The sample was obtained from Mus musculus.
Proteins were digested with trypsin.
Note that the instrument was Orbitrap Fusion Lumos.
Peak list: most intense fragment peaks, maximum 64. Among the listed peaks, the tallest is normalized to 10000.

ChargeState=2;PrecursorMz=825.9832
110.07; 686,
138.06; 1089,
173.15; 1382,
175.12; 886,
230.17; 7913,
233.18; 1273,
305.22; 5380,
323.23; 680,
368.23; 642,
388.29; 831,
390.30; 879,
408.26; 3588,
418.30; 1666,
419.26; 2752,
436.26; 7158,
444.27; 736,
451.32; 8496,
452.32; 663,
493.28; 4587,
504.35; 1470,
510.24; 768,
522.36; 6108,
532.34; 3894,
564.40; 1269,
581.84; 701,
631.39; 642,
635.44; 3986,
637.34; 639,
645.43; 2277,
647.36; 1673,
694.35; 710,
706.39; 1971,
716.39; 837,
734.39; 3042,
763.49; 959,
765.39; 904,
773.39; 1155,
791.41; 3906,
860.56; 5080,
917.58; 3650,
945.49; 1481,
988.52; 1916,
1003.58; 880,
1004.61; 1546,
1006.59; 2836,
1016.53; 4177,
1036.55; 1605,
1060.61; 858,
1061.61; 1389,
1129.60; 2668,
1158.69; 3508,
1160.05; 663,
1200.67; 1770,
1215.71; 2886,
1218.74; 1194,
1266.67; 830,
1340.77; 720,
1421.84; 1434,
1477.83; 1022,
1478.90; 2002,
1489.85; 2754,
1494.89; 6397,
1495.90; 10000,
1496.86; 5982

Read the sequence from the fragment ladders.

Given a precursor m/z of 825.9832 and a charge of 2+, the neutral mass equals 1649.952 Da.

y ions read from the C-terminal end; the starting point is water plus a proton (19.018):
y1 451.32: +432.30 = K(+304.21)
y2 522.36: +71.04 = A
y3 635.44: +113.08 = L/I
y? 763.49: +128.05 = perhaps Q, or A + G (order unknown)
y? 860.56: +97.07 = P
y? 917.58: +57.02 = G
y? 1004.61: +87.03 = S
y? 1158.69: +154.08 = perhaps G + P (order unknown)
y? 1215.71: +57.02 = G
Spacing between the final y ion and MH+: 435.25 = M with the terminal +304.21

Reading from the N-terminal end, the b series starts at a proton (1.007):
b1 436.26: +435.25 = M with the terminal +304.21
b2 493.28: +57.02 = G
b4 647.36: +154.08 = perhaps G + P (order unknown)
b5 734.39: +87.03 = S
b6 791.41: +57.02 = G
b8 945.49: +154.08 = perhaps G + P (order unknown)
b9 1016.53: +71.04 = A
b10 1129.60: +113.07 = L/I
Difference between MH+ less water and the last b ion: 503.35 = perhaps A + K(+304.21) (order unknown)

Given the precursor mass, the b ion at 945.49 and the y ion at 763.49 break bonds that are 57.01 apart: G

Reading, N- to C-terminus: (+304.21)-MG<154.08>SGPGALAK(+304.21) (unresolved stretches are given as masses). Mass does not tell L from I, so L stands for either.

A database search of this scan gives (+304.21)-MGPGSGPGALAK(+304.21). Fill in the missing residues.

Gap 154.08 -> PG (154.074)
Total: 1649.942 Da calculated, 1649.952 Da from the precursor.

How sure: near certain
Explained peaks:
tag ion	305.22
a1	408.26
b1	436.26
y1	451.32
b2	493.28
y2-H2O	504.35
y2	522.36
y3	635.44
b4	647.36
a5	706.39
b5-H2O	716.39
b5	734.39
y5	763.49
b6-H2O	773.39
b6	791.41
y6	860.56
y7	917.58
b8	945.49
a9	988.52
y8	1004.61
b9	1016.53
b10	1129.60
y10	1158.69
y11	1215.71